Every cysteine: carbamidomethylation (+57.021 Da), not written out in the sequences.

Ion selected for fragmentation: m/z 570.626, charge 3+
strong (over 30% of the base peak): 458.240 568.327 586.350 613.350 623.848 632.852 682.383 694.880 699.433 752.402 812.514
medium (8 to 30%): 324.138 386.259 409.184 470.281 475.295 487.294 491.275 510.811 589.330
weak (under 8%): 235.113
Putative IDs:
- SSM[Oxidation]YANDIIIKPADR - highly likely, 90%
Calculated mass: 1708.8454 Da | Matched intensity: 40% | Bond coverage: 4 of 14 | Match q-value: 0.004 | Precursor neutral mass: 1708.856 Da | Residues the ladder does not order: S1-M3, A5-I8, I9-K11, P12-R15
Matched peaks: y4 at 458.240 | y7 at 812.514 | y11(2+) at 613.350 | y12(2+) at 694.880 | y5-H2O at 568.327 | y6-NH3 at 682.383

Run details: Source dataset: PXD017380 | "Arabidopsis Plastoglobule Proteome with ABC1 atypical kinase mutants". Sampled organism(s): Arabidopsis thaliana. The sample: strain: Col-0; time: 2.5 weeks growth; medium: soil, 16 hour photoperiod. enzyme=trypsin. The peptides were measured on Q Exactive.